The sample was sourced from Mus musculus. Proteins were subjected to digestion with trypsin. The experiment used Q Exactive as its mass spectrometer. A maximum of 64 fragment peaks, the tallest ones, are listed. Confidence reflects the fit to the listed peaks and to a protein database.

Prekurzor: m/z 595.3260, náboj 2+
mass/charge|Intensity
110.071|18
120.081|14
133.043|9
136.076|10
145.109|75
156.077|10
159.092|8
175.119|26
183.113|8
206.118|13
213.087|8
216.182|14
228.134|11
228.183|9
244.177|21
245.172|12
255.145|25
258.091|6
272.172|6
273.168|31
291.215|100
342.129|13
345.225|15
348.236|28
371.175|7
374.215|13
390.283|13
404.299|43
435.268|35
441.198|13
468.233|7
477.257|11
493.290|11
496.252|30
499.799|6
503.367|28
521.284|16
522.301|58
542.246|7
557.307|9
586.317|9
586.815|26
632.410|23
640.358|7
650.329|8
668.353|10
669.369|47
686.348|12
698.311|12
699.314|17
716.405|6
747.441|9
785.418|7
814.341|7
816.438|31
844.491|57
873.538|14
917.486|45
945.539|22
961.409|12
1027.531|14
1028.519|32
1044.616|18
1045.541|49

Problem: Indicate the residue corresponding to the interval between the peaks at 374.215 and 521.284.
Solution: The spacing comes out at 147.069. That corresponds to phenylalanine (F), residue mass 147.068.

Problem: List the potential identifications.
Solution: (+144.10)-QTFFSSGK(+144.10) [high]

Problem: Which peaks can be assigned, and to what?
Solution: 120.081: immonium F; 145.109: cleaved tag; 245.172: a1; 273.168: b1; 291.215: y1; 348.236: y2; 374.215: b2; 435.268: y3; 493.290: a3; 521.284: b3; 522.301: y4; 586.317: precursor-H2O++; 586.815: precursor-NH3++; 640.358: a4; 668.353: b4; 669.369: y5; 816.438: y6; 917.486: y7

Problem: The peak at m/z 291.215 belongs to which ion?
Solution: m/z 291.215 represents y1, namely the last residue (K), charge 1+.